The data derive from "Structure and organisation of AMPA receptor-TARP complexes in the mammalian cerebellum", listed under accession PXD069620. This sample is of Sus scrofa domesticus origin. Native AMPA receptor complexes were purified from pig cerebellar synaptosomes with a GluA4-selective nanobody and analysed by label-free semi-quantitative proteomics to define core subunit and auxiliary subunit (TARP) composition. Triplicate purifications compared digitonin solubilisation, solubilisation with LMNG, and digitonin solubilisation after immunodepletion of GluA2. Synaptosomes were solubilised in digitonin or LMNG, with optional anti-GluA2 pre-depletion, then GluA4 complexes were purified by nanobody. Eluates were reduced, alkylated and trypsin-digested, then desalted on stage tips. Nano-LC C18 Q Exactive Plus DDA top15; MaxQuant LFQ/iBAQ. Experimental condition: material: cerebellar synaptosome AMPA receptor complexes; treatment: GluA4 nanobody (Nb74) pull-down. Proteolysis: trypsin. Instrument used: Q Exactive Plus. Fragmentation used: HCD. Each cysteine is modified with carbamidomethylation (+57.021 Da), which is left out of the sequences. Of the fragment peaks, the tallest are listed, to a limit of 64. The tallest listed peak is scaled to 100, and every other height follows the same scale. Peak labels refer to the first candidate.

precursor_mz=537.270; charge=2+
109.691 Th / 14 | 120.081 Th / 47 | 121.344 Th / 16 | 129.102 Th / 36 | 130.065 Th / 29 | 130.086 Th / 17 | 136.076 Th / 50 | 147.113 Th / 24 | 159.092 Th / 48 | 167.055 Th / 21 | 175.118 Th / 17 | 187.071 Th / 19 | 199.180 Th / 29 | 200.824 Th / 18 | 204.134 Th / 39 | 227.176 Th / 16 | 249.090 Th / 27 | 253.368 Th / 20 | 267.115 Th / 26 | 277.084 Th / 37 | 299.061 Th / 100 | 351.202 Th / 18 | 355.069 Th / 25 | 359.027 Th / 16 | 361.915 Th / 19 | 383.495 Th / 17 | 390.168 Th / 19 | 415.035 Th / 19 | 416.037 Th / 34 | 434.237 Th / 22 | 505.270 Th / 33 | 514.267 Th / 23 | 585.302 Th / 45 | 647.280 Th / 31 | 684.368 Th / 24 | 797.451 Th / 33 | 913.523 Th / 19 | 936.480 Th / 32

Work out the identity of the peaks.
136.076 (Y immonium); 120.081 (F immonium); 585.302 (y5+); 204.134 (y2+); 277.084 (b2+); 129.102 (y1-H2O+); 797.451 (y7+); 505.270 (p-CH4SO++); 249.090 (a2+); 684.368 (y6+); 147.113 (y1+); 514.267 (y4+); 390.168 (b3+); 351.202 (y3+); 130.086 (y1-NH3+)

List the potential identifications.
M[Oxidation]ELVAYFGK (0.99)

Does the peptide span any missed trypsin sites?
Count: 0.

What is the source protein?
2',3'-cyclic-nucleotide 3'-phosphodiesterase (CNP, A0A4X1U7M1), residues 236 to 244 (shared; other genes: 3).